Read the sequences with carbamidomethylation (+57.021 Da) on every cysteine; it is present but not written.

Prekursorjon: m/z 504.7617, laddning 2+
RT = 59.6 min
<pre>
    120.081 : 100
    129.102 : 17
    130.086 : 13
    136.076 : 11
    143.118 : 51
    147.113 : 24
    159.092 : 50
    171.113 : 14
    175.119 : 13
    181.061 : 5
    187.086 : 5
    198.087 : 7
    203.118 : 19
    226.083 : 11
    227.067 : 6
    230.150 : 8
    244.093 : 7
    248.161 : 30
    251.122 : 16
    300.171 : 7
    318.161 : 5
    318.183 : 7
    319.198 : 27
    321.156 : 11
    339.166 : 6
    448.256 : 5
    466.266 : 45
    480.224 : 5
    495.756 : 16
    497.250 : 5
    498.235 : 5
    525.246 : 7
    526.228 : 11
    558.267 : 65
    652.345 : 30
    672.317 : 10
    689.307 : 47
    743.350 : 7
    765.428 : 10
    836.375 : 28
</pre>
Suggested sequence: QDLWFATK
ID confidence: high, 99%
Cleavages seen: 6 of 7
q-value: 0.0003
Organism: Dehalobacter restrictus
Order not shown by the fragments: Q1-D2
Fragment ions: {"y1": 147.113, "y2": 248.161, "y3": 319.198, "y4": 466.266, "y5": 652.345, "y6": 765.428, "b2": 244.093, "y1-H2O": 129.102, "y1-NH3": 130.086, "y2-H2O": 230.150, "y4-H2O": 448.256, "y5-NH3^2+": 318.161, "b2-H2O": 226.083, "b2-NH3": 227.067, "b3-H2O": 339.166, "b4-H2O": 525.246, "b4-NH3": 526.228, "b5-H2O": 672.317, "b6-H2O": 743.350, "parent-H2O^2+": 495.756, "int(LW)": 300.171, "imm F": 120.081, "imm W": 159.092}
Looks chimeric with: GLFMGYYR, charge 2, m/z 503.74; its peaks: b2 171.113, y1 175.119, b3 318.183, y4 558.267, y5 689.307, y6 836.375

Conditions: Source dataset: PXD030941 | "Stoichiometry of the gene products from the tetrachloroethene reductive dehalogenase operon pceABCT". Source organism: Dehalobacter restrictus. Proteolysis was carried out with trypsin. Fragmentation was carried out by HCD, with Orbitrap Exploris 480 as the instrument.